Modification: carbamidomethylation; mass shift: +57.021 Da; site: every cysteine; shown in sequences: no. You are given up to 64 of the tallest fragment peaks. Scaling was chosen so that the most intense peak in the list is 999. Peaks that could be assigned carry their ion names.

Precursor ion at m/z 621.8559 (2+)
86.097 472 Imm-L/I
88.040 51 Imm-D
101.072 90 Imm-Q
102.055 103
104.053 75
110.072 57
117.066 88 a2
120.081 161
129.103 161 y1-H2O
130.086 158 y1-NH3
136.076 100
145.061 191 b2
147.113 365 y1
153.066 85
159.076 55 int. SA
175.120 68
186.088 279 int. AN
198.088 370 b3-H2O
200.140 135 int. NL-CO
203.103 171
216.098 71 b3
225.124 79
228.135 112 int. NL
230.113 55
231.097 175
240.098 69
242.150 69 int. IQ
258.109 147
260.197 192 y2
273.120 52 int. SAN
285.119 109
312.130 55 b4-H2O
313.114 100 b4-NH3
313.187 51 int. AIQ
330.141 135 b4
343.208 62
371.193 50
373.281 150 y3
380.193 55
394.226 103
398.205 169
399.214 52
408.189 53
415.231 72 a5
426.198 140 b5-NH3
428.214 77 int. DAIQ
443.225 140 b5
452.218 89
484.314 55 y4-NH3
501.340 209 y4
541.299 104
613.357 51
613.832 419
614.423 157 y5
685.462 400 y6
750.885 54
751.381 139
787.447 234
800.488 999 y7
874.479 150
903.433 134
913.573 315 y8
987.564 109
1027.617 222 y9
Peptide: GSANLDAIQIIK [almost certain, 99%]
Calculated monoisotopic mass: 1241.6980 Da
Share of listed intensity explained: 64%
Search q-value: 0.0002
From protein: T-complex protein 1 subunit beta (WBGene00112286, A0A2A6B8V0)
Position in protein: 563-574
Organism: Pristionchus pacificus
Order taken from the database: G1-S2
Probably mixed in: QEISPFSIAPR (2+, m/z 622.84): 175.120 y1, 258.109 b2, 343.208 y3, 371.193 b3, 787.447 y7, 874.479 y8, 987.564 y9

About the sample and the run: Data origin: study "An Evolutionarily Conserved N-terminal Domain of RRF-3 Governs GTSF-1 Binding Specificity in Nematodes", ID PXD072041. Species listed for the study: Caenorhabditis briggsae and Pristionchus pacificus. Recorded for this sample: material: whole animals (gravid adults); genotype: wild type; treatment: IgG control (rabbit IgG); time: adult; extract: immunoprecipitation. Proteolysis was carried out with trypsin. Acquisition details: instrument Q Exactive Plus, fragmentation HCD.